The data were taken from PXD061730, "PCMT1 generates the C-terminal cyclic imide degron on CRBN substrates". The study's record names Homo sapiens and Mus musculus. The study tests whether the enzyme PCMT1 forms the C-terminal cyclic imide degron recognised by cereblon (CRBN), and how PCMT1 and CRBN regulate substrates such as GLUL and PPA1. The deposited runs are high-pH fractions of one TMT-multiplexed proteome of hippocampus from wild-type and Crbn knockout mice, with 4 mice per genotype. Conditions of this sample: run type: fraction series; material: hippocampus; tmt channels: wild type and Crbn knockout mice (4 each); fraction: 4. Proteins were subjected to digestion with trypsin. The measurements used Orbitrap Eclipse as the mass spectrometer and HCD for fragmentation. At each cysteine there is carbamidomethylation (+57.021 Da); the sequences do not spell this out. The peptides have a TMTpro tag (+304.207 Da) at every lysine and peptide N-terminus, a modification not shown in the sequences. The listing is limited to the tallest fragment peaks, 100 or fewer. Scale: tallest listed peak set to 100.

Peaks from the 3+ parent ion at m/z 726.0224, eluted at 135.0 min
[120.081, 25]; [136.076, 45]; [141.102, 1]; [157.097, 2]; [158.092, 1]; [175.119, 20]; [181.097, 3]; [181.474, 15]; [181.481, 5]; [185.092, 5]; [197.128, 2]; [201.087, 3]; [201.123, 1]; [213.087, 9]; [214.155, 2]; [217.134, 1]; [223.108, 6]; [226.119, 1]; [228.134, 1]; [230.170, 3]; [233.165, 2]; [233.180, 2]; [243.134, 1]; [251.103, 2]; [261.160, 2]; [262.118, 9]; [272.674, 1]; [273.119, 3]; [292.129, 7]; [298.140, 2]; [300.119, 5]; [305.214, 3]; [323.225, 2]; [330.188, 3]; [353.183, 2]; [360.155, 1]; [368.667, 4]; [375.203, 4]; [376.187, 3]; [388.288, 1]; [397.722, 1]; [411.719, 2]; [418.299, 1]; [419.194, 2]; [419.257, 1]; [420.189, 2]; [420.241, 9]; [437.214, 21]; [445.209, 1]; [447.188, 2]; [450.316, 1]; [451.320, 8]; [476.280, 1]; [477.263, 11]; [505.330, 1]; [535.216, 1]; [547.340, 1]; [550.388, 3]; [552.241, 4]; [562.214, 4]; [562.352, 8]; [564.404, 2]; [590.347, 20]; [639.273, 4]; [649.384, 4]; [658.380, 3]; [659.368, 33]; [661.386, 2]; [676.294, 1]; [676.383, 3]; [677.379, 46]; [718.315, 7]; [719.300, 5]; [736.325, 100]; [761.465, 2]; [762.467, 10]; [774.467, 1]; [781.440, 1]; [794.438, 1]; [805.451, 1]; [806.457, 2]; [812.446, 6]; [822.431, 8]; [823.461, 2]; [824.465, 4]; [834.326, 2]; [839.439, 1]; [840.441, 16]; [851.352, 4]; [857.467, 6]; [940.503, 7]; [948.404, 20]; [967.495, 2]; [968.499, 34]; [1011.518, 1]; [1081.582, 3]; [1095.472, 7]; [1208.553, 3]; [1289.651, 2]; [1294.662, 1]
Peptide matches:
1. DGLSYQIFPDPSDFDR, probability 0.99
Formula: C92[13C]7H143N21[15N]2O32
Precursor mass error: +0.4 ppm
Backbone bonds with an ion: 14 of 15
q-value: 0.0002
Neutral mass: 2175.045 Da
Residues whose order the peaks leave open: F14-D15
Explained peaks:
| m/z | ion |
|---|---|
| 120.081 | imm(F) |
| 136.076 | imm(Y) |
| 157.097 | int PS-CO |
| 158.092 | y1-NH3 |
| 175.119 | y1 |
| 185.092 | int PS |
| 201.123 | int LS |
| 213.087 | int PD |
| 223.108 | int SY-CO |
| 233.165 | int IF-CO |
| 251.103 | int SY |
| 261.160 | int IF |
| 273.119 | y2-NH3 |
| 292.129 | int YQ |
| 300.119 | int DPS |
| 305.214 | tag ion |
| 360.155 | y6-NH3^2+ |
| 368.667 | y6^2+ |
| 420.189 | y3-NH3 |
| 420.241 | b1 |
| 437.214 | y3 |
| 447.188 | int PSDF |
| 477.263 | b2 |
| 535.216 | y4-NH3 |
| 552.241 | y4 |
| 562.214 | int PSDFD |
| 562.352 | a3 |
| 590.347 | b3 |
| 639.273 | y5 |
| 649.384 | a4 |
| 659.368 | b4-H2O |
| 677.379 | b4 |
| 718.315 | y6-H2O |
| 719.300 | y6-NH3 |
| 736.325 | y6 |
| 812.446 | a5 |
| 822.431 | b5-H2O |
| 834.326 | y7-NH3 |
| 840.441 | b5 |
| 851.352 | y7 |
| 940.503 | a6 |
| 948.404 | y8 |
| 968.499 | b6 |
| 1081.582 | b7 |
| 1095.472 | y9 |
| 1208.553 | y10 |